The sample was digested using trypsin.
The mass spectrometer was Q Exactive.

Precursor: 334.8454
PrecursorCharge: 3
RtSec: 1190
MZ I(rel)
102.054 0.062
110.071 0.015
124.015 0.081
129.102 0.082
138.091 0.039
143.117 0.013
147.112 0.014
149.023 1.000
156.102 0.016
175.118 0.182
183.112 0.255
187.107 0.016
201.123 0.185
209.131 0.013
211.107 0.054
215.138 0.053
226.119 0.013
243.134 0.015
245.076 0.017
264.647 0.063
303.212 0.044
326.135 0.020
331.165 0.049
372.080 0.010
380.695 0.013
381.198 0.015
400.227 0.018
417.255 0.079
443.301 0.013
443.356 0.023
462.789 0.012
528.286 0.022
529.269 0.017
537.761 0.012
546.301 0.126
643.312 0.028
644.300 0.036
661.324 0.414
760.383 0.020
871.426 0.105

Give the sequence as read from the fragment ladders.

The precursor m/z of 334.8454 at charge 3+ translates to a neutral mass of 1001.514 Da.

Starting from water plus a proton (19.018), the y series reads from the C-terminus:
y1 175.118: +156.100 = R
y2 303.212: +128.094 = K
y3 417.255: +114.043 = N
y4 546.301: +129.046 = E
y5 661.324: +115.023 = D
Gap between the last y ion and the whole peptide (MH+): 341.20 = a gap (residues unknown)

So far the sequence reads [341.20 Da]DENKR, with masses in place of the unread parts.

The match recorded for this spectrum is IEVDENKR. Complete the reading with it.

Gap 341.20 -> IEV (341.195)
Total: 1001.514 Da calculated, 1001.514 Da from the precursor.

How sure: 99%
Fragment assignments: 102.054 (immonium E), 175.118 (y1), 209.131 (y3²⁺), 215.138 (a2), 243.134 (b2), 264.647 (y4-H2O²⁺), 303.212 (y2), 331.165 (y5²⁺), 380.695 (y6²⁺), 400.227 (y3-NH3), 417.255 (y3), 528.286 (y4-H2O), 529.269 (y4-NH3), 546.301 (y4), 643.312 (y5-H2O), 644.300 (y5-NH3), 661.324 (y5), 871.426 (y7-H2O)